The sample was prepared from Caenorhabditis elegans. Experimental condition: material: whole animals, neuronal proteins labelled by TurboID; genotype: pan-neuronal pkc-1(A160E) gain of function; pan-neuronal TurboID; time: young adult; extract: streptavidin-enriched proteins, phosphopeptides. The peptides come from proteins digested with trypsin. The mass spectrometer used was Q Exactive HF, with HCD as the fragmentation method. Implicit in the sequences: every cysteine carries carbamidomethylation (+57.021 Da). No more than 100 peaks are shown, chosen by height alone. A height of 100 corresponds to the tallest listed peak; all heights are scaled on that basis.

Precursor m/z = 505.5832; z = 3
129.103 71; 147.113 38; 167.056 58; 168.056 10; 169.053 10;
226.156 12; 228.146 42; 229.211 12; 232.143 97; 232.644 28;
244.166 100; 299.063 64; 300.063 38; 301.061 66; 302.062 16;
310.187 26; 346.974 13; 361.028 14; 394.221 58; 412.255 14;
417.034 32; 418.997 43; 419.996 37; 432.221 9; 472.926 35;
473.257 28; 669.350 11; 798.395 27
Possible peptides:
1) RAPS(ph)PKEDAAPAPK - 99%
Precursor error: -0.8 ppm
Explained intensity: 47%
Bonds covered: 6 of 13
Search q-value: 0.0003
Protein: Kinesin-like protein (KLP-7, Q8MYB5)
Position in protein: 200-213
Organism: Caenorhabditis elegans
Peak labels: {"129.103": "y1-H2O", "147.113": "y1", "226.156": "y2-H2O", "228.146": "b2", "244.166": "y2", "310.187": "b6-H3PO4 2+", "394.221": "b4-H3PO4", "412.255": "y4", "432.221": "b8-H3PO4 2+", "472.926": "parent-H3PO4 3+", "473.257": "parent-H3PO4 3+ isotope", "669.350": "y7", "798.395": "y8"}